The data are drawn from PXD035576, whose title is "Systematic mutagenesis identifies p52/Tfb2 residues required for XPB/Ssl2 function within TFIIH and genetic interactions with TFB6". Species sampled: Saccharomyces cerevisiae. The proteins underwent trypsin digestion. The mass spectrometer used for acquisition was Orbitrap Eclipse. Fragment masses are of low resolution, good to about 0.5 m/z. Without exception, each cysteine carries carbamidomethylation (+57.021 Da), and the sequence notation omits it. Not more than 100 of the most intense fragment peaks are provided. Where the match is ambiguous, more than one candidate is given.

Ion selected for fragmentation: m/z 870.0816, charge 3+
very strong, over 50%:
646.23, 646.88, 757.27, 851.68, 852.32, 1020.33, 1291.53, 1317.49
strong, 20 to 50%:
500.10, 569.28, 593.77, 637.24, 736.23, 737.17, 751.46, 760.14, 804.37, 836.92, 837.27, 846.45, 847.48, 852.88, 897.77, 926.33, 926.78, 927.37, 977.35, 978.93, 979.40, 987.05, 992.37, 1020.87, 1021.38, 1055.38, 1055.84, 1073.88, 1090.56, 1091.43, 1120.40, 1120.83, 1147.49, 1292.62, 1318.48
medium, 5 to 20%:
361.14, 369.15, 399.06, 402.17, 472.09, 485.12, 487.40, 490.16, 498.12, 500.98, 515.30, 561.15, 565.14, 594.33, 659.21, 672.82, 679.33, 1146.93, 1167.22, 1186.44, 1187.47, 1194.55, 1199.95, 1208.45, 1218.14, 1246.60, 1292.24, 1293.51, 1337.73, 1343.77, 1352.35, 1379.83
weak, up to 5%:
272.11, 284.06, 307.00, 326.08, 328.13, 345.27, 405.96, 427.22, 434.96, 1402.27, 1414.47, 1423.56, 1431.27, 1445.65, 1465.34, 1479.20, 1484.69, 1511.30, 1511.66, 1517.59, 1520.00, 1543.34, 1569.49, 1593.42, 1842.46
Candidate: AAAAAAAAGMPGQFMPPMFYGVMPPR
Estimated probability: 0.99
PTMs: none | Share of listed intensity explained: 37% | From protein: Polyadenylate-binding protein, cytoplasmic and nuclear (PAB1, P04147) | Species: Saccharomyces cerevisiae | Neutral mass: 2607.223 Da | Cleavage: one end was not made by the enzyme | Stretches of unproven order: P11-Q13, M18-Y20, G21-V22, P25-R26
Peaks accounted for: y2 = 272.11, a5 = 328.13, y3 = 369.15, b6 = 427.22, b7 = 498.12, y4 = 500.10, y4 iso1 = 500.98, b8 = 569.28, b14++ = 593.77, y11++ = 646.23, b15++ = 659.21, b10 = 757.27, y16++ = 926.33, b20++ = 977.35, y17++ = 992.37, y18++ = 1020.33, b22++ = 1055.38, y19++ = 1055.84, y20++ = 1091.43, b23++ = 1120.40, b14 = 1186.44, y10 = 1194.55, b25-H2O++ = 1208.45, y11 = 1291.53, b15 = 1317.49, b15 iso1 = 1318.48, b16 = 1414.47, b17 = 1511.66, y13 = 1569.49